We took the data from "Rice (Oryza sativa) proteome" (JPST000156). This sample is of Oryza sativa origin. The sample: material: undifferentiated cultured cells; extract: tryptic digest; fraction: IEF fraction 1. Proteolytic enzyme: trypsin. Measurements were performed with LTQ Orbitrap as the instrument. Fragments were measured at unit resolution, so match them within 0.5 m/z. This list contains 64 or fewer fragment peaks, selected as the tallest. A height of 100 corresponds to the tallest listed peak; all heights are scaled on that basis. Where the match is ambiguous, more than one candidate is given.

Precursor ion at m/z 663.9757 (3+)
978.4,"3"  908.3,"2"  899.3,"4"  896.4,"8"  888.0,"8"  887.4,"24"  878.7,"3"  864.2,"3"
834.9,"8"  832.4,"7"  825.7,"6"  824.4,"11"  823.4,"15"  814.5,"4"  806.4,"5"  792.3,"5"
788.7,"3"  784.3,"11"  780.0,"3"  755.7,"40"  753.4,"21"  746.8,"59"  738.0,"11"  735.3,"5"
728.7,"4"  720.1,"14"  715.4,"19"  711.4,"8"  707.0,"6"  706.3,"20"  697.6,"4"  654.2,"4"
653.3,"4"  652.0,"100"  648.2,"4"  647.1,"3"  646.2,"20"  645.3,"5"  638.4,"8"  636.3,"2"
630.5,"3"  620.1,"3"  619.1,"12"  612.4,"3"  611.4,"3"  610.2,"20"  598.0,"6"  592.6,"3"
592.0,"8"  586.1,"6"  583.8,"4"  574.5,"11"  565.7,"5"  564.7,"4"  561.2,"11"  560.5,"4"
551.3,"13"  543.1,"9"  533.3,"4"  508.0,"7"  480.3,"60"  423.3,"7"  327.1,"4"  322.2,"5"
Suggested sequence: VVQSFSTDNSTADSAGTFR, probability 99%
Modifications: none
Theoretical neutral mass: 1988.9076 Da
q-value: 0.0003
Neutral mass: 1988.905 Da
Fragment annotation: y2 = 322.2, y3 = 423.3, y4 = 480.3, y5 = 551.3, y6 = 638.4, y7 = 753.4, y14^2+ = 715.4, y16^2+ = 832.4, y17^2+ = 896.4, b3 = 327.1, b5 = 561.2, b9 = 978.4, b11^2+ = 583.8, b12^2+ = 619.1, b15^2+ = 755.7, b16^2+ = 784.3, b17^2+ = 834.9, y8-18 = 806.4, y16-18^2+ = 823.4, y17-18^2+ = 887.4, b12-18^2+ = 610.2, b15-18^2+ = 746.8